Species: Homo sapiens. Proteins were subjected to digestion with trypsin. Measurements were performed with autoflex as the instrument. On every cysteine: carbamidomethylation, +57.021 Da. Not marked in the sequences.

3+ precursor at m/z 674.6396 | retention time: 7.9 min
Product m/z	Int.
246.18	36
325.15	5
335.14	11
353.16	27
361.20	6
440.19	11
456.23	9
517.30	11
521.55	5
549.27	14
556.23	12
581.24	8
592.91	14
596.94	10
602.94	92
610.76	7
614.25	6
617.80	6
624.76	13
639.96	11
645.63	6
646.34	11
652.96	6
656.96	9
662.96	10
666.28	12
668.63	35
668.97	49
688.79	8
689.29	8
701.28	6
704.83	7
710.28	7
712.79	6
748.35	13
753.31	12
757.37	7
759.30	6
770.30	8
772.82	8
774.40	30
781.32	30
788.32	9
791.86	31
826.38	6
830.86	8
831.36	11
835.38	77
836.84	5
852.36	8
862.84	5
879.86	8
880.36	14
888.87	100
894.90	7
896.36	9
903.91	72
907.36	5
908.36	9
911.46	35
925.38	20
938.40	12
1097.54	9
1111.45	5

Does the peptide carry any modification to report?
No, nothing to report.

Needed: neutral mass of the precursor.
The calculation (m/z − 1.00728) × 3 returns 2020.897 Da.

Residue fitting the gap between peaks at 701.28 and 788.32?
The peaks are 87.04 apart, matching serine (S) with residue mass 87.03.

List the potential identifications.
SQHSSSSSHWHQEGVDVK
ID confidence: confident, 99%

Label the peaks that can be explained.
  246.18 y(2)
  517.30 y(5)
  646.34 y(6)
  774.40 y(7)
  911.46 y(8)
  456.23 y(8) 2+
  1097.54 y(9)
  549.27 y(9) 2+
  617.80 y(10) 2+
  704.83 y(12) 2+
  748.35 y(13) 2+
  791.86 y(14) 2+
  835.38 y(15) 2+
  903.91 y(16) 2+
  602.94 y(16) 3+
  645.63 y(17) 3+
  353.16 b(3)
  440.19 b(4)
  614.25 b(6)
  701.28 b(7)
  788.32 b(8)
  925.38 b(9)
  1111.45 b(10)
  556.23 b(10) 2+
  624.76 b(11) 2+
  688.79 b(12) 2+
  753.31 b(13) 2+
  831.36 b(15) 2+
  888.87 b(16) 2+
  938.40 b(17) 2+
  757.37 y(7)-NH3
  826.38 y(15)-H2O 2+
  894.90 y(16)-H2O 2+
  335.14 b(3)-H2O
  770.30 b(8)-H2O
  907.36 b(9)-H2O
  772.82 b(14)-H2O 2+
  879.86 b(16)-H2O 2+
  880.36 b(16)-NH3 2+
  668.63 precursor-H2O 3+
  668.97 precursor-NH3 3+
  581.24 int WHQE
  689.29 b(12) 2+ M+1